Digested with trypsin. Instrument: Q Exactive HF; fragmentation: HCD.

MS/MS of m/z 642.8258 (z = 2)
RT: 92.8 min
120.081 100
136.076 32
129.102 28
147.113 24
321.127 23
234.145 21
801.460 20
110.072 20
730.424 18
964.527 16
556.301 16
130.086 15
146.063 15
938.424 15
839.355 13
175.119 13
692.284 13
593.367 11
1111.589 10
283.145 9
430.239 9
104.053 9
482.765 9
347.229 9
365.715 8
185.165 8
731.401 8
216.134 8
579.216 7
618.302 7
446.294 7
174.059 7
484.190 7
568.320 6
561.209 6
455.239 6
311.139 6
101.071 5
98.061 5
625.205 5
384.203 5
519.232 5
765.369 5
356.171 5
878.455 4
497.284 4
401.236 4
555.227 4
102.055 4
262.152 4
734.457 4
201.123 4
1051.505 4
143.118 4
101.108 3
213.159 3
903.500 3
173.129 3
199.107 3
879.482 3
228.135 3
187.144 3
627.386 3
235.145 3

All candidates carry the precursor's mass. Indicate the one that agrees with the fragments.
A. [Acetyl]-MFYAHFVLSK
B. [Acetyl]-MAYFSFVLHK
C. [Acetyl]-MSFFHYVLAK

It is A, [Acetyl]-MFYAHFVLSK. Ion types: b and y; matched: 21 for A, 7 for B and 9 for C.

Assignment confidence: 0.99
Ion assignments: 120.081 = imm F, 136.076 = imm Y, 129.102 = y1-H2O+, 147.113 = y1+, 321.127 = b2+, 234.145 = y2+, 801.460 = y7+, 110.072 = imm H, 730.424 = y6+, 964.527 = y8+, 556.301 = y9++, 130.086 = y1-NH3+, 146.063 = a1+, 938.424 = b7+, 839.355 = b6+, 692.284 = b5+, 593.367 = y5+, 1111.589 = y9+, 283.145 = int FY-CO, 104.053 = imm M, 482.765 = y8++, 347.229 = y3+, 365.715 = y6++, 185.165 = int VL-CO, 216.134 = y2-H2O+, 446.294 = y4+, 174.059 = b1+, 484.190 = b3+, 455.239 = int AHFV, 311.139 = int FY, 384.203 = int HFV, 519.232 = int FYAH, 356.171 = int AHF, 497.284 = int HFVL, 401.236 = y7++, 555.227 = b4+, 201.123 = int LS, 1051.505 = b8+, 101.108 = imm K, 213.159 = int VL, 173.129 = int LS-CO